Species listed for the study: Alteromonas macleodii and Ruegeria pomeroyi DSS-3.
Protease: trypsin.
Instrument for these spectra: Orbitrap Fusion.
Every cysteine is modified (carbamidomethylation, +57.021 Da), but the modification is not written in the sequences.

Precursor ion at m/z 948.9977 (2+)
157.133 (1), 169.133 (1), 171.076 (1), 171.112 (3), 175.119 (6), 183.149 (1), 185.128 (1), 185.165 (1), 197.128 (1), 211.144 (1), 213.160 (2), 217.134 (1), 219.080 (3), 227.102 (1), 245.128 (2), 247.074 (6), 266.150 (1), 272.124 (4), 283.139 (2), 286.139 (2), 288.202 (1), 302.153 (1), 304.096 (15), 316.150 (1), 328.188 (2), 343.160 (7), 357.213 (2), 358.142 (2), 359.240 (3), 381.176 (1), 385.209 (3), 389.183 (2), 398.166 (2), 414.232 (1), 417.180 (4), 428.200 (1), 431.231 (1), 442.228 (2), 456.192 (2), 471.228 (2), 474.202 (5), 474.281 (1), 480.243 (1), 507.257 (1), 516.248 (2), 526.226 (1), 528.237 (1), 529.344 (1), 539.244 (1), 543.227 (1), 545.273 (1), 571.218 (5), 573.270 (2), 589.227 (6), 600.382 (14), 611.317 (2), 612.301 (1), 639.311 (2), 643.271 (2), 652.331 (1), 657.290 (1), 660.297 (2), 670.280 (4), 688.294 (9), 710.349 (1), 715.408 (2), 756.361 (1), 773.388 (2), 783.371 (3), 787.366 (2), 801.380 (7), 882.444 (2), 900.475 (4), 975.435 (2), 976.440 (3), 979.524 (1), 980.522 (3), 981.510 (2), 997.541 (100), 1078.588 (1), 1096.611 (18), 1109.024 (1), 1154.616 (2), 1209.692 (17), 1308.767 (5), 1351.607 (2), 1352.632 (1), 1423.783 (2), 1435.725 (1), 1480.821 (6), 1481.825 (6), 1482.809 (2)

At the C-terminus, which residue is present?
Arginine [R].

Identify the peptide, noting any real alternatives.
DMGLGDVLVPGQDAGIALR, probability 99%

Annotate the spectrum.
{"157.133": "internal-IA-CO", "169.133": "internal-VP-CO", "171.112": "internal-GL", "175.119": "y1", "185.128": "internal-IA", "185.165": "internal-VL-CO", "197.128": "internal-VP", "213.160": "internal-VL", "219.080": "a2", "247.074": "b2", "272.124": "internal-GDV", "283.139": "internal-PGQ", "286.139": "internal-LGD", "288.202": "y2", "302.153": "internal-MGL", "304.096": "b3", "328.188": "internal-DVL", "343.160": "internal-GLGD", "359.240": "y3", "385.209": "internal-LGDV", "389.183": "a4", "398.166": "internal-PGQD", "417.180": "b4", "456.192": "b5-H2O", "474.202": "b5", "526.226": "internal-PGQDAG", "529.344": "y5", "571.218": "b6-H2O", "589.227": "b6", "600.382": "y6", "660.297": "a7", "670.280": "b7-H2O", "688.294": "b7", "715.408": "y7", "773.388": "a8", "783.371": "b8-H2O", "801.380": "b8", "882.444": "b9-H2O", "979.524": "y10-H2O", "980.522": "y10-NH3", "997.541": "y10", "1096.611": "y11", "1209.692": "y12", "1308.767": "y13", "1351.607": "b14-NH3", "1423.783": "y14", "1480.821": "y15", "1481.825": "y15 isotope"}